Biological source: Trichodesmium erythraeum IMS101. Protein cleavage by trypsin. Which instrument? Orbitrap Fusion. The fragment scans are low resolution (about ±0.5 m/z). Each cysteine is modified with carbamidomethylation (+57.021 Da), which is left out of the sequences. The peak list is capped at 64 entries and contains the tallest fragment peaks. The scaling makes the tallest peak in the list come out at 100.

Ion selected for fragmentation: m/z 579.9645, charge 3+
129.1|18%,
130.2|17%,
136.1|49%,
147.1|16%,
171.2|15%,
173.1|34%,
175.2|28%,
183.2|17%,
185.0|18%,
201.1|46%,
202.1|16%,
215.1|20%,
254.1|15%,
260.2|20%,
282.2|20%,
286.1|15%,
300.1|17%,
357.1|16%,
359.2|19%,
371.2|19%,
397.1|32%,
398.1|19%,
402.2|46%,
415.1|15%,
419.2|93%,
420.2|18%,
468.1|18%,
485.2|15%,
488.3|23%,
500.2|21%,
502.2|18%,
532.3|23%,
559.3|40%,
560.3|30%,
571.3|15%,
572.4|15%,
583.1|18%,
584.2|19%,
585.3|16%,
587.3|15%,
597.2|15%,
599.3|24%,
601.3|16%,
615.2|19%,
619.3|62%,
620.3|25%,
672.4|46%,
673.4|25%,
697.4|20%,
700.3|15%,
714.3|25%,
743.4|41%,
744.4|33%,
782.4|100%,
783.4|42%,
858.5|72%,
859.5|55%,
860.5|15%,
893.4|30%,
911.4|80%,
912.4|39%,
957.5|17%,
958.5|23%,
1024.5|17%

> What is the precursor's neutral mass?
Applying (m/z − 1.00728) × 3 yields 1736.872 Da.

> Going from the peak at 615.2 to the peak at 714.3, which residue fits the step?
The two peaks differ by 99.1; this matches valine (V), residue mass 99.1.

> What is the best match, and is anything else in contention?
ISNDGQVIEYSIPFR (99%)

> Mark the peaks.
imm Y = 136.1 | a2 = 173.1 | y1 = 175.2 | b2-H2O = 183.2 | b2 = 201.1 | y3-NH3 or a4 = 402.2 | y3 = 419.2 | y3+i = 420.2 | y4 = 532.3 | a6 = 587.3 | b6-H2O = 597.2 | y5-H2O = 601.3 | b6 = 615.2 | y5 = 619.3 | y5+i = 620.3 | b7 = 714.3 | y6 = 782.4 | y6+i = 783.4 | y7 = 911.4 | y7+i = 912.4 | y8 = 1024.5

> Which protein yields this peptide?
Cell surface protein (Tery_1874, Q114E4), residues 438 to 452.

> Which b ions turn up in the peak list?
b2, b6 and b7.

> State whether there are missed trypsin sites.
No missed cleavages.